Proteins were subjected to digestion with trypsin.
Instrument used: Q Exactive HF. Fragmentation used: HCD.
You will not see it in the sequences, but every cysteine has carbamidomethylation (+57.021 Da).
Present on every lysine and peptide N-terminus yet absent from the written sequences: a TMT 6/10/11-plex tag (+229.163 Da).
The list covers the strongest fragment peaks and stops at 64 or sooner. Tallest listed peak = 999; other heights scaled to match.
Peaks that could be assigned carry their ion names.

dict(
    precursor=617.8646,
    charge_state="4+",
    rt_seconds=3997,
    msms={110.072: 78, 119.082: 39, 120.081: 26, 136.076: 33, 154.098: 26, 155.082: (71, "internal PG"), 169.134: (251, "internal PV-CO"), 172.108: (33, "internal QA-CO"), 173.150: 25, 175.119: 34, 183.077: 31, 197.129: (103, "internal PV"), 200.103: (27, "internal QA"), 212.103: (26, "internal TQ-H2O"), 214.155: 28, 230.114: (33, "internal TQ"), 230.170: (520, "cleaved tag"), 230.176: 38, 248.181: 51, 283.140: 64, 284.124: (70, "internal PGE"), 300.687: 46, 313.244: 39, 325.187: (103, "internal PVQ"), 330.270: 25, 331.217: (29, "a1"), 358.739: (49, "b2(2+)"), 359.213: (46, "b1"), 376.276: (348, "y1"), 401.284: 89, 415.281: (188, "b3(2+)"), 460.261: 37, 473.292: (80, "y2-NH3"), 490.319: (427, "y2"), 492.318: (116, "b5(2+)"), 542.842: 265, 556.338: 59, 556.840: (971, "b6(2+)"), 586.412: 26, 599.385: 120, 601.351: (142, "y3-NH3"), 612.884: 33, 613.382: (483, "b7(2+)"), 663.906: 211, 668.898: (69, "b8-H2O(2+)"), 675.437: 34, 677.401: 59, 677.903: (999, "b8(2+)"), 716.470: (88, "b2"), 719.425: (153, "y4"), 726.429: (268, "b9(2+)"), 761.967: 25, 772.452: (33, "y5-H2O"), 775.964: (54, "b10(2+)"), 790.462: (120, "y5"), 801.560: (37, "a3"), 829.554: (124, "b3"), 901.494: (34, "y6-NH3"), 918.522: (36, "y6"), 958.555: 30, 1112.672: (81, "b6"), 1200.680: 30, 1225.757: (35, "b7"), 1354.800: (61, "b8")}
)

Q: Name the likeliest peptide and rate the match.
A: EKLPGELEPVQATQNK (prob. 0.99)

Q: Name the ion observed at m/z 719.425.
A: Ion y4 is the peak at m/z 719.425: the last 4 residues (TQNK), charge 1+.

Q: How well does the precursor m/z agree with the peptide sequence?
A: The m/z should be 617.8636 in theory, so the error is +1.5 ppm.

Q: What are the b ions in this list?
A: b1, b2, b3, b5, b6, b7, b8, b9 and b10.

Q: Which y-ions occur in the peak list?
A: y1, y2, y4, y5 and y6.